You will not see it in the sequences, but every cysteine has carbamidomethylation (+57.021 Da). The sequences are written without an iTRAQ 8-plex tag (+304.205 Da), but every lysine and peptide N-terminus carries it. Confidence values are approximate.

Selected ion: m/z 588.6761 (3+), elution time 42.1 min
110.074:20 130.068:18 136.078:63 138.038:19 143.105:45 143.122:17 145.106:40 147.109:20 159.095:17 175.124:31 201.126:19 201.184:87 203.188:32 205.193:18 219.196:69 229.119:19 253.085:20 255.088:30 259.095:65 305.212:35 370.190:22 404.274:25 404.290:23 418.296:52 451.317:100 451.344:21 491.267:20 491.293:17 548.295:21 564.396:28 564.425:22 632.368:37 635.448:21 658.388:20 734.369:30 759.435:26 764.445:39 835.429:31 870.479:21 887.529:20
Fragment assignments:
658.388,y5
759.435,y6 +T
418.296,b1 +L
764.445,b5
870.479,y7-17
305.212,whole tag
Rank 1: LTSSALQTLEQIR
Certainty: 90%
Modified residues: only the fixed ones; Formula: C69[13C]7H134N21[15N]O25; Calculated mass: 1763.0096 Da; Intensity explained: 15%; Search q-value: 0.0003; Source protein: SPX domain-containing protein (Ahy_A06g030409, A0A445CW65); Taxon: Arachis hypogaea; Order not fixed by the main ion series: T2-A5, L6-Q7, L9-R13

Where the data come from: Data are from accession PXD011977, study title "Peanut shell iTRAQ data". The sample derives from Arachis hypogaea. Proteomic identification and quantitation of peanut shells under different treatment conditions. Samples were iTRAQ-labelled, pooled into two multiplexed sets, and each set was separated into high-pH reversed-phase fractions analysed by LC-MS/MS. Conditions of this sample: run type: fraction series; material: shell; extract: high-pH reversed-phase peptide fraction; itraq channels: mixed treatment conditions. The protease here was trypsin. The mass spectrometer was TripleTOF 5600.